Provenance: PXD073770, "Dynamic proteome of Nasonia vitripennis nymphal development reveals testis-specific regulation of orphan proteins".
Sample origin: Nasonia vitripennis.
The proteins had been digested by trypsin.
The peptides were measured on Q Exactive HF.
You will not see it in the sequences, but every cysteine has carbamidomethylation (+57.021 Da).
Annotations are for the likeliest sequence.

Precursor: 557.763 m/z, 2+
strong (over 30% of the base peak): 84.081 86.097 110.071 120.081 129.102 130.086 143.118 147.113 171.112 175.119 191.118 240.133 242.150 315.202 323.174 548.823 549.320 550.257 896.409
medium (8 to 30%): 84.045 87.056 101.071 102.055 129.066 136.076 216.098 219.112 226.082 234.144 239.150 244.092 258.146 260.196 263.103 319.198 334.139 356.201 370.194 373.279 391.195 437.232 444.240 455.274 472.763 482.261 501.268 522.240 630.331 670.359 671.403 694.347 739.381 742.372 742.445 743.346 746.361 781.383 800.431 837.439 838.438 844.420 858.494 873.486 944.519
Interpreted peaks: 147.113 y(1)+ +K | 694.347 y(5)+ | 781.383 y(6)+ +S | 391.195 y(6)++ | 896.409 y(7)+ +D | 522.240 y(8)++ +F | 219.112 b(2)+ +AF | 334.139 b(3)+ +D | 129.102 y(1)-H2O+ | 130.086 y(1)-NH3+ | 258.146 y(2)-H2O+ | 191.118 a(2)+ | 84.045 imm. E-H2O | 84.081 imm. K-NH3 | 102.055 imm. E | 120.081 imm. F
Proposed sequence: AFDSFDREK [99%]
Intensity explained: 37%; Backbone bonds with an ion: 5 of 8; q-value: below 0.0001; Protein match: EF-hand domain-containing protein (100115710, A0A7M7LME7); Measured neutral mass: 1113.511 Da